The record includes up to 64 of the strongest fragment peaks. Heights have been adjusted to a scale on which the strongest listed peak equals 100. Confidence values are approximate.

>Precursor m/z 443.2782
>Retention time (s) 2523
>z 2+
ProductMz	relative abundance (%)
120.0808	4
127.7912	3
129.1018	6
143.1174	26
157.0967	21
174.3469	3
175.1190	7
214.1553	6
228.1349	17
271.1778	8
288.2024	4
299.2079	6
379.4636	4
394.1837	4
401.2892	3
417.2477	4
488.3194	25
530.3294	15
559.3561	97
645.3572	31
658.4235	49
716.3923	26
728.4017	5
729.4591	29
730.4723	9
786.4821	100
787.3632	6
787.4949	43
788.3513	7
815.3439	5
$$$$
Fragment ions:
- y1, 175.1190
- y2, 288.2024
- y3, 401.2892
- y4, 488.3194
- y5, 559.3561
- y6, 658.4235
- y7, 729.4591
- y8, 786.4821
- b2, 157.0967
- b3, 228.1349
- y2-NH3, 271.1778
- a2, 129.1018
Call: VGAVASLIR (confident)
Mods: none; Formula: C39H72N12O11; Share of listed intensity explained: 64%; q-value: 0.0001; Order taken from the database: none

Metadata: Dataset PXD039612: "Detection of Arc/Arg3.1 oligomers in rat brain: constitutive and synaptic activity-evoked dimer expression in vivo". The sample was obtained from Rattus norvegicus. Proteins were subjected to digestion with trypsin. Run on Orbitrap Exploris 480, fragmented with HCD.